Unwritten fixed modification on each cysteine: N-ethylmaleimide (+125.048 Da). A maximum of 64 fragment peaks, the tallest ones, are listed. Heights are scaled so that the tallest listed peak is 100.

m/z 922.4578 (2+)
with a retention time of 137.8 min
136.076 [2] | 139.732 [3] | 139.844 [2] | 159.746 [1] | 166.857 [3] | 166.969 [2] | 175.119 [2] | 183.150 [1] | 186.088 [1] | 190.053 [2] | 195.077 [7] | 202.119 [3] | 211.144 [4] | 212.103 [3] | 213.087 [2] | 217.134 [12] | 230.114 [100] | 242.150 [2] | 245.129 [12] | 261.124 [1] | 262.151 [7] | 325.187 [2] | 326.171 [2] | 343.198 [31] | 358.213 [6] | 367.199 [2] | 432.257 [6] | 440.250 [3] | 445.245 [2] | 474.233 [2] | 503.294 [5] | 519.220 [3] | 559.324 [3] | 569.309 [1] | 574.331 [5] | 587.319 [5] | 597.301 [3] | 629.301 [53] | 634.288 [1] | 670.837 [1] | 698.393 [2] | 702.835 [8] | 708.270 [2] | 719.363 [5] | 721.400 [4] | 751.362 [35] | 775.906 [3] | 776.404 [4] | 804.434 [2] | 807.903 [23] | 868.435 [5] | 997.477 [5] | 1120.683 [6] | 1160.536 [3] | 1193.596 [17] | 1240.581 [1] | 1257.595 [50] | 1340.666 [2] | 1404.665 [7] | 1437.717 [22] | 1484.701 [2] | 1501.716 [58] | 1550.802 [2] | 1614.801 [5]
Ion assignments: 136.076: immonium Y, 175.119: y1, 183.150: internal-LP-28, 202.119: a2, 211.144: internal-LP, 212.103: b2-18, 213.087: b2-17, 217.134: internal-PF-28, 230.114: b2, 242.150: internal-QL, 245.129: internal-PF, 261.124: internal-PY, 262.151: y2, 325.187: b3-18, 326.171: b3-17, 343.198: b3, 358.213: y3-17, 432.257: y4, 440.250: b4, 503.294: y5, 559.324: a5, 569.309: b5-18, 574.331: y6, 587.319: b5, 597.301: y11-64^2, 629.301: y11^2, 634.288: internal-PFPYE, 670.837: y12-64^2, 702.835: y12^2, 719.363: y13-64^2, 721.400: y7, 751.362: y13^2, 775.906: y14-64^2, 776.404: y14-64^2 M+1, 804.434: y8-64, 807.903: y14^2, 868.435: y8, 997.477: y9, 1160.536: y10, 1193.596: y11-64, 1257.595: y11, 1340.666: y12-64, 1404.665: y12, 1437.717: y13-64, 1484.701: y13-17, 1501.716: y13, 1550.802: y14-64, 1614.801: y14
Call: TQLPFPYEM(ox)FAAGISR - 99%
Modified residues: oxidation on M9
Elemental formula: C85H126N20O24S
Calculated mass: 1842.8975 Da
Precursor error: +1.9 ppm
Share of listed intensity explained: 93%
Bond coverage: 13 of 15
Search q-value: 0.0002
Protein match: Protein misato (mst, O01939)
Residues: 475-490
Species: Drosophila melanogaster

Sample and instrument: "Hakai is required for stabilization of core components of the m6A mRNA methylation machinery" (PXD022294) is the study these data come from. Species sampled: Drosophila melanogaster. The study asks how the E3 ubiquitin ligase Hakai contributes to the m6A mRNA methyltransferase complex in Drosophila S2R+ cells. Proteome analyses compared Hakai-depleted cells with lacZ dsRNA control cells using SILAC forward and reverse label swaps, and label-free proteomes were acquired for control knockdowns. Conditions of this sample: strain: S2R+; material: cells; silac mix: Hakai knockdown (heavy) vs lacZ control knockdown (light), forward. Proteolytic enzyme: trypsin. Run on Q Exactive Plus, fragmented with HCD.